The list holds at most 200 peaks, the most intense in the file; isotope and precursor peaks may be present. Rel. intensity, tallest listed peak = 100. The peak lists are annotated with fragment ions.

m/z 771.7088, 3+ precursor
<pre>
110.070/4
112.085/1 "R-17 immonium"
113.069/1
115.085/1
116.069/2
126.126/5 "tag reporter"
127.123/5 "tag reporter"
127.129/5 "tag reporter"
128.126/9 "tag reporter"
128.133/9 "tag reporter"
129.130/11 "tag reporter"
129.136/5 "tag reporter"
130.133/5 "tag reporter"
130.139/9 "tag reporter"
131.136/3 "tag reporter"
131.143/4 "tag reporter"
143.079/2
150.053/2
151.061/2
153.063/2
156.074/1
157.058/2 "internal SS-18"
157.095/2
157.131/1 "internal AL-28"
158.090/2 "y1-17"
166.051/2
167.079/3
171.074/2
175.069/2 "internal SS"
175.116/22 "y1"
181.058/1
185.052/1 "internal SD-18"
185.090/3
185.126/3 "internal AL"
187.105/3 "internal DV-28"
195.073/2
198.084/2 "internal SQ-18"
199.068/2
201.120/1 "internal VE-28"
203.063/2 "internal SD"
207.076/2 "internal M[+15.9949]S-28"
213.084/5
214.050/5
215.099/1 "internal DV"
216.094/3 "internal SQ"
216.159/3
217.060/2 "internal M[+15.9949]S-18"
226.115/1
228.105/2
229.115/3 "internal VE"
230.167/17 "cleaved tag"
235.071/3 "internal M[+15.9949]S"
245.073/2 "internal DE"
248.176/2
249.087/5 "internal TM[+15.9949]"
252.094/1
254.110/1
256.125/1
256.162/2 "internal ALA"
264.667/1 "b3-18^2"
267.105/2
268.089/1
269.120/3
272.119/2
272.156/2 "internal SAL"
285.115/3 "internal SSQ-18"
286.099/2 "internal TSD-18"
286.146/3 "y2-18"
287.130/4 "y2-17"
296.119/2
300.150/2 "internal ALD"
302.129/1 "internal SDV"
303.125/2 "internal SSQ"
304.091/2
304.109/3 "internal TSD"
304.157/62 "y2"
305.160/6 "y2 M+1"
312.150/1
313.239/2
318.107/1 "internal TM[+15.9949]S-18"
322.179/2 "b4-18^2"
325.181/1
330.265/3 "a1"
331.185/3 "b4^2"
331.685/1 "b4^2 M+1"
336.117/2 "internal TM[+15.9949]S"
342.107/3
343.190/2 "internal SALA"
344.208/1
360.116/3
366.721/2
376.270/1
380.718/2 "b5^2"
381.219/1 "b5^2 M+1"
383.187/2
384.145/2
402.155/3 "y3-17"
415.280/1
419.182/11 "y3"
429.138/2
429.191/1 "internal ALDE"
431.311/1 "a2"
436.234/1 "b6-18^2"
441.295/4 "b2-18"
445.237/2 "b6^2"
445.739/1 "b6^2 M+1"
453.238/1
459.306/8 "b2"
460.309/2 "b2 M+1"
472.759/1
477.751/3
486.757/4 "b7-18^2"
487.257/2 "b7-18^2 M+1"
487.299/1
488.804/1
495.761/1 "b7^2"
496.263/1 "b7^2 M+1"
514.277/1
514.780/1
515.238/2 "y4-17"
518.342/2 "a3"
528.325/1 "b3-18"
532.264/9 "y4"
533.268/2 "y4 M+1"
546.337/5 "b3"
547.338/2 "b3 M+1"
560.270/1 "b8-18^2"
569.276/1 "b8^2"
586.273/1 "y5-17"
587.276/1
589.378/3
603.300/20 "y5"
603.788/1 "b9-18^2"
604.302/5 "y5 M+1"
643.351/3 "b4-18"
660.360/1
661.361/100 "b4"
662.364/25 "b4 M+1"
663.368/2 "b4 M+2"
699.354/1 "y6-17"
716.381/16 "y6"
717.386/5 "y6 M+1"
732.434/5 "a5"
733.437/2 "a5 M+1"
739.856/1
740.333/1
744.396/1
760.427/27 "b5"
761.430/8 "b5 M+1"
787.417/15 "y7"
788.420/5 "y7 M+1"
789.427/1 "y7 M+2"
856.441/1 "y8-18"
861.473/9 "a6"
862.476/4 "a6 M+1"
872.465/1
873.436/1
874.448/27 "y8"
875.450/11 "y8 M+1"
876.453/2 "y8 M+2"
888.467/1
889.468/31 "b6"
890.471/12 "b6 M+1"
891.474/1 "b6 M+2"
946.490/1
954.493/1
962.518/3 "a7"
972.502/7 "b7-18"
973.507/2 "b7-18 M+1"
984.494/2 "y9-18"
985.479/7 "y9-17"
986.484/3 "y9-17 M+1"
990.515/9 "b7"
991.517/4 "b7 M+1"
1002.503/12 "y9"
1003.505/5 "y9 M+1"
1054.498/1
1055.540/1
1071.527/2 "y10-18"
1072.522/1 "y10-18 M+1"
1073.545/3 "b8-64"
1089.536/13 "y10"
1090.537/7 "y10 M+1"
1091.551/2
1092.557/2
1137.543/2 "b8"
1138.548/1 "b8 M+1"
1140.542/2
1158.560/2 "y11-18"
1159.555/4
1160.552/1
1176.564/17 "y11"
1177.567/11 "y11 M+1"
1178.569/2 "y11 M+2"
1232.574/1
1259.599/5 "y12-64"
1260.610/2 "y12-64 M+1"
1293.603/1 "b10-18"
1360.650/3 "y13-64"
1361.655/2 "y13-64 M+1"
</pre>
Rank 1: K[+229.1629]TSDVETM[+15.9949]SSQSALALDER - 75%; else [+229.1629]-KTSDVETM[+15.9949]SSQSALALDER - 25%
Too few site-determining ions to place the modification firmly.
Organism: Mus musculus

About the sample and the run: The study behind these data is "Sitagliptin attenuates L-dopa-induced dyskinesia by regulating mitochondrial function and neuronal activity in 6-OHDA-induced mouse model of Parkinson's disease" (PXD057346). Taxonomy: Mus musculus. Experimental condition: run type: fraction series; material: striatum; mixed conditions: vehicle + L-dopa and sitagliptin + L-dopa; fraction: fraction 01. The proteins underwent trypsin digestion. Instrument used: Orbitrap Exploris 240. Fragmentation used: HCD.